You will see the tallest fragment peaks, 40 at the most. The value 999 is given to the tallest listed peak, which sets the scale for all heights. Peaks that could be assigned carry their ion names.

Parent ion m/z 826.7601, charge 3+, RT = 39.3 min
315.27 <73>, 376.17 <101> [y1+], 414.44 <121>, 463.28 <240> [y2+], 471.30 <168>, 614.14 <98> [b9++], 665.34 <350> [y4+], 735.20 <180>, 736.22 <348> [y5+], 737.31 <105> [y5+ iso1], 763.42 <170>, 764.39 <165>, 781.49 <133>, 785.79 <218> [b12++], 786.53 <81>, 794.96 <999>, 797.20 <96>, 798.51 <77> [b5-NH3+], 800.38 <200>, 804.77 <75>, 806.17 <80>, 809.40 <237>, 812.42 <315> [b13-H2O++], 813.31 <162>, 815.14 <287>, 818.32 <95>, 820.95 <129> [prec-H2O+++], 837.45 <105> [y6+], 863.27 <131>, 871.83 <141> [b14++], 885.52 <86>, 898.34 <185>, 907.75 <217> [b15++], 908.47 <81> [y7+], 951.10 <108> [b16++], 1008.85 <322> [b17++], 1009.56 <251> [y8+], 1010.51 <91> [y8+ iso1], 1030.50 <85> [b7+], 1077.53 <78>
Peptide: [+229.1629]-MRPNSNTPVNETATASDSK[+229.1629]
Estimated probability: 99%
Formula: C96[13C]8H174N28[15N]2O37S | Theoretical neutral mass: 2477.2586 Da | Error: -0.1 ppm | Bonds covered: 10 of 18 | From protein: Zinc finger protein 609 (ZNF609, O15014) | Observed mass: 2477.258 Da

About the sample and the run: Sample organism: Homo sapiens. Sample conditions: fraction: 18. The sample was digested using trypsin. Mass spectrometer Orbitrap Fusion Lumos, fragmentation CID. Low-resolution MS/MS; allow 0.5 m/z on fragment masses.